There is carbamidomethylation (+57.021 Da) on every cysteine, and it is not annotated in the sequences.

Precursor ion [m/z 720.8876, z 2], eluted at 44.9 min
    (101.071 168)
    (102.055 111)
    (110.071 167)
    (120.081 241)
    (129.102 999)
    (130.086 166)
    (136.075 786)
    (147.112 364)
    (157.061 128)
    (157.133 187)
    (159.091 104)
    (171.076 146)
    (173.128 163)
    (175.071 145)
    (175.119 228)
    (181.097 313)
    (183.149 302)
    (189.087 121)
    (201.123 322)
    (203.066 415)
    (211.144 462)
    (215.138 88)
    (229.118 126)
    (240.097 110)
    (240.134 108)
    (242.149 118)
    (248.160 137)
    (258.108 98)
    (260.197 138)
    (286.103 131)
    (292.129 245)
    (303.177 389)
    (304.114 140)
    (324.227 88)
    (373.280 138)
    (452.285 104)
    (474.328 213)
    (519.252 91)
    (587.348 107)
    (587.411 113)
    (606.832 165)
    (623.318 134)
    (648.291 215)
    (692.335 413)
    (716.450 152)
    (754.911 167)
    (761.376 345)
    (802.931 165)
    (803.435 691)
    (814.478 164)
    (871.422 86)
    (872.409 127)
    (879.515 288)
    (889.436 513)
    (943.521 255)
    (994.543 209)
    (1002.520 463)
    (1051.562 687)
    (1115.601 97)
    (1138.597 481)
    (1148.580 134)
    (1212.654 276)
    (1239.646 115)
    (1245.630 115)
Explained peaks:
889.436 y7
1138.597 b10
1002.520 y8
303.177 y2
761.376 y6
201.123 a2
1212.654 y10
175.119 y1
648.291 y5
101.071 Q immonium
606.832 y10^2
872.409 y7-NH3
229.118 b2
102.055 a1
452.285 int PLIQ
1115.601 y9
519.252 y4
324.227 int PLI
871.422 y7-H2O
Match: EVPLIQIETDQR [high]
PTMs: none; Error: -0.9 ppm; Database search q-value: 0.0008; Residues whose order the peaks leave open: E1-V2, T9-D10

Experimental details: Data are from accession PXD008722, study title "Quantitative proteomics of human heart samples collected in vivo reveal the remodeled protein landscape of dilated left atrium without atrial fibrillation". Organism: Homo sapiens. Proteolysis: trypsin. Spectra from Q Exactive, fragmentation method HCD.